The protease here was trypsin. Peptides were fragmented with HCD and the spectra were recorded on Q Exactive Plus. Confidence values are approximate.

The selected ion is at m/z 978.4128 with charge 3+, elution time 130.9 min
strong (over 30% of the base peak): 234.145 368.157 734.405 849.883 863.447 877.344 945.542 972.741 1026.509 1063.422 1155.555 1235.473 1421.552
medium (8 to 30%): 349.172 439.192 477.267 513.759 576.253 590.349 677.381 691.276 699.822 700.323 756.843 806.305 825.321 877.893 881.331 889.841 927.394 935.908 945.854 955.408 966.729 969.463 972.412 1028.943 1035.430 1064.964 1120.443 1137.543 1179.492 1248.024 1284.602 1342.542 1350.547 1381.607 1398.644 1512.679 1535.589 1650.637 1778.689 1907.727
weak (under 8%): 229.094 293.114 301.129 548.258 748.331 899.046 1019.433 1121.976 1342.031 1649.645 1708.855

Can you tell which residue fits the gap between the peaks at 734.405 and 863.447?
With a residue mass of 129.043, glutamate (E) matches the gap of 129.042.

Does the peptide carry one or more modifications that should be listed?
Yes, the peptide carries cyclisation to pyroglutamate on the N-terminus.

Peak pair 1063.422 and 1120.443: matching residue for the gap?
For a gap of 57.021, the match is glycine (G), with residue mass 57.021.

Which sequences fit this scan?
(-17.03)-QQQAHDDAWGDWNNEEYEGSLKDSK
Estimated confidence: confident
Other candidates: none in contention

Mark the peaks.
229.094: int NN | 234.145: y2 | 293.114: int EY | 301.129: int WN | 349.172: y3 | 368.157: b3 | 439.192: b4 | 477.267: y4 | 513.759: y9^2 | 548.258: a5 | 576.253: b5 | 590.349: y5 | 677.381: y6 | 691.276: b6 | 699.822: y12^2 | 700.323: y12^2 iso1 | 734.405: y7 | 748.331: y13-NH3^2 | 756.843: y13^2 | 806.305: b7 | 825.321: b14^2 | 849.883: y14^2 | 863.447: y8 | 877.344: b8 | 881.331: b15-NH3^2 | 889.841: b15^2 | 927.394: y16-NH3^2 | 935.908: y16^2 | 945.854: b16-NH3^2 | 972.412: p-H2O^3 | 972.741: p-NH3^3 | 1026.509: y9 | 1028.943: y17^2 | 1035.430: a9 | 1063.422: b9 | 1120.443: b10 | 1121.976: y19^2 | 1137.543: y10-H2O | 1155.555: y10 | 1179.492: y20^2 | 1235.473: b11 | 1248.024: y21^2 | 1284.602: y11 | 1342.031: b23-NH3^2 | 1342.542: b23-NH3^2 iso1 | 1350.547: b23^2 | 1381.607: y12-NH3 | 1398.644: y12 | 1421.552: b12 | 1512.679: y13 | 1535.589: b13 | 1649.645: b14 | 1650.637: b14 iso1 | 1778.689: b15 | 1907.727: b16